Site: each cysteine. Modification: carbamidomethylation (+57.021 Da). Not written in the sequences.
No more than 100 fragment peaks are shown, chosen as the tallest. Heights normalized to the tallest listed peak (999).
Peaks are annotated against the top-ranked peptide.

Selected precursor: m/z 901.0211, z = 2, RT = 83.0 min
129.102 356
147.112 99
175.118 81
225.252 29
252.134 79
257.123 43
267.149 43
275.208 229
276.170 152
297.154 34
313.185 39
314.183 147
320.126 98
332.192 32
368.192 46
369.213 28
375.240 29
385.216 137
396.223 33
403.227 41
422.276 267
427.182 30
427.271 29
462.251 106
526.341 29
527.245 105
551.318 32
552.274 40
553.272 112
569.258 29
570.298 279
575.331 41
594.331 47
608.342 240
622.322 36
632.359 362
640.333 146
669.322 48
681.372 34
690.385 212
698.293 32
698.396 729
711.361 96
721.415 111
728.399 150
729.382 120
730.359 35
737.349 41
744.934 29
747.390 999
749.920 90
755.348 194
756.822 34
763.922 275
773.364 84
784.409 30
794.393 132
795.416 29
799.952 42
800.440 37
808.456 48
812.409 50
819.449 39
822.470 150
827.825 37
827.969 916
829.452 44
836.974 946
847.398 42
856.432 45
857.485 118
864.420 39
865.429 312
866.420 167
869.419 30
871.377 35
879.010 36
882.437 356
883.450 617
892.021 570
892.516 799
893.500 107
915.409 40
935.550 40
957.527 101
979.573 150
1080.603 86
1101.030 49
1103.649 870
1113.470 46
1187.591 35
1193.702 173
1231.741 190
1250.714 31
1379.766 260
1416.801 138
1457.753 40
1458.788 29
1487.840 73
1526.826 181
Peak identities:
mz,ion
147.112,y1
275.208,y2
422.276,y3
551.318,y4
608.342,y5
721.415,y6
822.470,y7
935.550,y8
1103.649,y10
1231.741,y11
1416.801,y13
1487.840,y14
808.456,y15 2+
836.974,y16 2+
314.183,b3
385.216,b4
570.298,b6
698.396,b7
979.573,b10
1080.603,b11
1193.702,b12
1250.714,b13
1379.766,b14
690.385,b14 2+
1526.826,b15
763.922,b15 2+
827.969,b16 2+
129.102,y1-H2O
799.952,y15-NH3 2+
297.154,b3-NH3
368.192,b4-NH3
553.272,b6-NH3
681.372,b7-NH3
819.449,b16-NH3 2+
892.021,p-H2O 2+
892.516,p-NH3 2+
257.123,internal-GQA
276.170,internal-FK
Putative peptide: KGQAGQKPALTIGEFKK (firm)
PTMs: none
Formula: C81H137N23O23
Monoisotopic mass: 1800.0258 Da
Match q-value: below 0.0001
Measured neutral mass: 1800.028 Da
Residues the ladder does not order: G5-Q6, P8-A9

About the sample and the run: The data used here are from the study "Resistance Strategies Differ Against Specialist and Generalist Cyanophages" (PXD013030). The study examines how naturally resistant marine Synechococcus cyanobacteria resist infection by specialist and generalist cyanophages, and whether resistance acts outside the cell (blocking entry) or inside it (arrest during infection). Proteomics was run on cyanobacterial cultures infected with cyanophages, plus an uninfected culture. Sample conditions: organism: Synechococcus; treatment: cyanophage infection. The digest was prepared with trypsin. Data were collected with HCD fragmentation on Q Exactive.